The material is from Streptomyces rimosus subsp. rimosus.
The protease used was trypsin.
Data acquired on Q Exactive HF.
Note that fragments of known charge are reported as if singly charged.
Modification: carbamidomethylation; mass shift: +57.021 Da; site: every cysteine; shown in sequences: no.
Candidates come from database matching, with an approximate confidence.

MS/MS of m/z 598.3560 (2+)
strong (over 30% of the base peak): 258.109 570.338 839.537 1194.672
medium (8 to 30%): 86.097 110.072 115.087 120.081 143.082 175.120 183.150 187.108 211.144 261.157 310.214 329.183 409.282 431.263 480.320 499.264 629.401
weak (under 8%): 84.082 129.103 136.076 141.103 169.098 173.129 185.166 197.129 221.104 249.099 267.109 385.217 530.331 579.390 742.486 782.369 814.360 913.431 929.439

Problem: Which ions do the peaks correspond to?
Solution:
m/z 84.082: immonium K-NH3
m/z 86.097: immonium L/I
m/z 115.087: a2
m/z 129.103: y1-H2O
m/z 143.082: b2
m/z 258.109: b3
m/z 261.157: y2
m/z 310.214: int(VPI)
m/z 409.282: int(VPIV)
m/z 431.263: y4
m/z 480.320: int(PIVVA)
m/z 530.331: y5
m/z 579.390: int(PIVVAV)
m/z 629.401: y6
m/z 742.486: y7
m/z 839.537: y8

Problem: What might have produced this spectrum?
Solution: AADVPIVVAVNK
Probability correct: 0.99

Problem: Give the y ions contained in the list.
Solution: y2, y4, y5, y6, y7 and y8.

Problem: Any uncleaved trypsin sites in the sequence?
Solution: None present.

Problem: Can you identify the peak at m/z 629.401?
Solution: m/z 629.401 corresponds to y6, i.e. the last 6 residues (VVAVNK), charge 1+.

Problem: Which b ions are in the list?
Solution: b2 and b3.